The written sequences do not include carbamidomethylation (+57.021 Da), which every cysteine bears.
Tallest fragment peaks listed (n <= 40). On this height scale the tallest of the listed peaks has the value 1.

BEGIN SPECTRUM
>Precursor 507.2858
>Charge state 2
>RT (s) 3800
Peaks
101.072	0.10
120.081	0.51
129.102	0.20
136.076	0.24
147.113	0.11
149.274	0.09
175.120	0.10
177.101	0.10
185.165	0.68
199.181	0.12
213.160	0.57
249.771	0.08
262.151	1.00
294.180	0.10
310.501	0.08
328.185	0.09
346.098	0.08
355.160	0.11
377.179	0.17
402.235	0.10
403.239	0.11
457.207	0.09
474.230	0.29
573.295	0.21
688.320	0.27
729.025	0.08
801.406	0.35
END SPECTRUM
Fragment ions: 175.120: y1; 262.151: y2; 377.179: y3; 474.230: y4; 573.295: y5; 688.320: y6; 801.406: y7; 213.160: b2; 457.207: y4-NH3; 185.165: a2; 328.185: internal-IDV
Top candidate: VLIDVPN[Deamidated]SR
Match probability: 0.99
Modified residues: deamidation on N7; Calculated mass: 1012.5553 Da; Precursor error: +1.7 ppm; Share of listed intensity explained: 63%; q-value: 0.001; Neutral mass: 1012.557 Da

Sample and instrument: The study's record names Physcomitrium patens and Arabidopsis thaliana. The peptides result from digestion with trypsin. The measurements were made on Q Exactive.